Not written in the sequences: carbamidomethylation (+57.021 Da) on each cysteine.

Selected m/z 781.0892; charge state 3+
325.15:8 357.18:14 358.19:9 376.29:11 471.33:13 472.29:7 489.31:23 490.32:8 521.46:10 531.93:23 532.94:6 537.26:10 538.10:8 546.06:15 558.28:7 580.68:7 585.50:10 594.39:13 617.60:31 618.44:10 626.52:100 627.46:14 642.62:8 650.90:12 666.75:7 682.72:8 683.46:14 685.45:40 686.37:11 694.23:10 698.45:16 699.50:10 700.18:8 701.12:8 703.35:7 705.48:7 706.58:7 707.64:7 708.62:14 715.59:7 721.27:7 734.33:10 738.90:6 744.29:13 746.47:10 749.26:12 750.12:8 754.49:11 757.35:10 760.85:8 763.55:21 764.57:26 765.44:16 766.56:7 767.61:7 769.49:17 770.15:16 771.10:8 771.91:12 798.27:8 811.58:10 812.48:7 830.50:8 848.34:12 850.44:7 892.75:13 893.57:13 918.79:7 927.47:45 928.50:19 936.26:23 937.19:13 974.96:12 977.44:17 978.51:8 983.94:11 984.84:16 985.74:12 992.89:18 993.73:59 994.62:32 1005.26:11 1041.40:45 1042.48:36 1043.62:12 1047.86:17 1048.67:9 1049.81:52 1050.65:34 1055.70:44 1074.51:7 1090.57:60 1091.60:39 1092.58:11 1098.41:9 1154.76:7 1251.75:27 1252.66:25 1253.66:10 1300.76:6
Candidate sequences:
* NELNSYKQLPINFYQIQTK 0.99
Mods: none; Molecular formula: C107H165N27O32; Theoretical neutral mass: 2340.2114 Da; Precursor error: +14.7 ppm; Matched intensity: 43%; Precursor neutral mass: 2340.246 Da
Fragment annotation:
  376.29 y3
  489.31 y4
  927.47 y7
  1041.40 y8
  521.46 y8^2+
  1154.76 y9
  1251.75 y10
  626.52 y10^2+
  892.75 y14^2+
  936.26 y15^2+
  1049.81 y17^2+
  357.18 b3
  558.28 b5
  721.27 b6
  977.44 b8
  1090.57 b9
  546.06 b9^2+
  594.39 b10^2+
  1300.76 b11
  650.90 b11^2+
  1047.86 b17^2+
  1098.41 b18^2+
  703.35 b6-H2O
  585.50 b10-H2O^2+
  471.33 y4-H2O or b4
  490.32 y4 isotope
  928.50 y7 isotope
  978.51 b8 isotope
  1042.48 y8 isotope
  1091.60 b9 isotope
  1252.66 y10 isotope

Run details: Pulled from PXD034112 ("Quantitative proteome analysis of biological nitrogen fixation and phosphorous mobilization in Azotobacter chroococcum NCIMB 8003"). Experimental condition: organism: Azotobacter chroococcum; strain: NCIMB 8003; material: cells. The proteins had been digested by trypsin. Instrument and fragmentation method: Orbitrap Fusion, CID. Expect fragment mass errors of up to 0.5 m/z.